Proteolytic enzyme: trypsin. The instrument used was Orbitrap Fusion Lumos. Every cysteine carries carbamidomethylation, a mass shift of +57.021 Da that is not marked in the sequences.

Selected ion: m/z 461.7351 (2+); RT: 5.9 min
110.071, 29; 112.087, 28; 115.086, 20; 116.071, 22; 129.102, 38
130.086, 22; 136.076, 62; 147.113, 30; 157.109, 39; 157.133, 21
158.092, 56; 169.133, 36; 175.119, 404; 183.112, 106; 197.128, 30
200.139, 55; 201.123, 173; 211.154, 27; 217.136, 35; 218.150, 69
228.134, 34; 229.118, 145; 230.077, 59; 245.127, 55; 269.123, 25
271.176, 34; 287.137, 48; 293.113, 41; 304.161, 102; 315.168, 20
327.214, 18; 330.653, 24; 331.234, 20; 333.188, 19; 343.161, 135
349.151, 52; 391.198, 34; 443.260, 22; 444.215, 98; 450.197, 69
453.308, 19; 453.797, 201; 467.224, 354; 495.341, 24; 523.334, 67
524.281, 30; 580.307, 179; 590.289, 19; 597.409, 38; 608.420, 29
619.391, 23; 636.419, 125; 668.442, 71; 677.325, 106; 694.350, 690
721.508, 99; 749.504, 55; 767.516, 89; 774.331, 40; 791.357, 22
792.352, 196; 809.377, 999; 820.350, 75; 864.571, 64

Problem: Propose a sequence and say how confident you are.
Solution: IDNLYER [0.99]

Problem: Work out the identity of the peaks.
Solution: y6+ = 809.377, y5+ = 694.350, y1+ = 175.119, y3+ = 467.224, y6-NH3+ = 792.352, y4+ = 580.307, a2+ = 201.123, b2+ = 229.118, b3+ = 343.161, y5-NH3+ = 677.325, y2+ = 304.161, y3-NH3+ = 450.197, immonium Y = 136.076, internal-DN = 230.077, y1-NH3+ = 158.092, internal-NL-CO = 200.139, y2-NH3+ = 287.137, internal-YE = 293.113, y1-H2O+ = 157.109, internal-NL = 228.134, internal-NLY = 391.198, immonium R-NH3 = 112.087, a3+ = 315.168

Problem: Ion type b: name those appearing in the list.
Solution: b2 and b3.